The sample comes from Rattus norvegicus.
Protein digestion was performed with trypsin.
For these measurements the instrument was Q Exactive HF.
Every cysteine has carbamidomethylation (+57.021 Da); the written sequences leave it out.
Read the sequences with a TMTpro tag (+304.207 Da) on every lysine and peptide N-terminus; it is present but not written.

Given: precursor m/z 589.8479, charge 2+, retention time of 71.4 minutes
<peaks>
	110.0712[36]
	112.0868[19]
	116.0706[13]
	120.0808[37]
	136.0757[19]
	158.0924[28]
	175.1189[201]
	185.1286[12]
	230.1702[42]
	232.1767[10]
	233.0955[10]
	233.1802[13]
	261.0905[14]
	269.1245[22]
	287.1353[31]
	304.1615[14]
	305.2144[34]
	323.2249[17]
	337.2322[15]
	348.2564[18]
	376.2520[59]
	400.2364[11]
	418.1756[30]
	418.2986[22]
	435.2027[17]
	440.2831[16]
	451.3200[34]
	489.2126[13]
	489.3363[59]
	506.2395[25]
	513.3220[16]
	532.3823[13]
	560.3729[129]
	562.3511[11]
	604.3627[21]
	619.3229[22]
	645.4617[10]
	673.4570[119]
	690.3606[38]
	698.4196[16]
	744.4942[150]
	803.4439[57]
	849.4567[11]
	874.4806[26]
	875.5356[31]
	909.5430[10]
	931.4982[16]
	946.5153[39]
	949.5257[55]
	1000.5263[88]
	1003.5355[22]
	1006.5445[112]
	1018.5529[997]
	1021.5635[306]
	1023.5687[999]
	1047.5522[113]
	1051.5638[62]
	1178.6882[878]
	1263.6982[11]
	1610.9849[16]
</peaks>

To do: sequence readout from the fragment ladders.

The precursor is at m/z 589.8479, its charge is 2+, and its neutral mass is 1177.681 Da.

y series read C-terminus first; origin at water plus a proton (19.018):
y1 175.1189: +156.1011 = R
y2 304.1615: +129.0426 = E
y3 435.2027: +131.0412 = M
y4 506.2395: +71.0368 = A
y5 619.3229: +113.0834 = L/I
y6 690.3606: +71.0377 = A
y7 803.4439: +113.0833 = L/I
MH+ minus the last y ion: 375.24 = A with the terminal +304.21

b series | from N-terminus | start H+ (1.007):
b1 376.2520: +375.2447 = A with the terminal +304.21
b2 489.3363: +113.0843 = L/I
b3 560.3729: +71.0366 = A
b4 673.4570: +113.0841 = L/I
b5 744.4942: +71.0372 = A
b6 875.5356: +131.0414 = M
Interval from the last b ion to the full peptide (MH+ less H2O): 285.14 = a gap consistent with E + R, or V + W

The matched peptide is ALALAMER, calculated mass 1177.681 Da. The masses do not tell L from I, so that choice is not read from the ladders.

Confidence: very high, 99%
Explained peaks: 175.1189 -> y_1 | 304.1615 -> y_2 | 435.2027 -> y_3 | 506.2395 -> y_4 | 619.3229 -> y_5 | 690.3606 -> y_6 | 803.4439 -> y_7 | 376.2520 -> b_1 | 489.3363 -> b_2 | 560.3729 -> b_3 | 673.4570 -> b_4 | 744.4942 -> b_5 | 875.5356 -> b_6 | 158.0924 -> y_1-NH3 | 287.1353 -> y_2-NH3 | 418.1756 -> y_3-NH3 | 489.2126 -> y_4-NH3 | 348.2564 -> a_1 | 532.3823 -> a_3 | 645.4617 -> a_4 | 1178.6882 -> parent | 112.0868 -> imm. R-NH3 | 305.2144 -> cleaved tag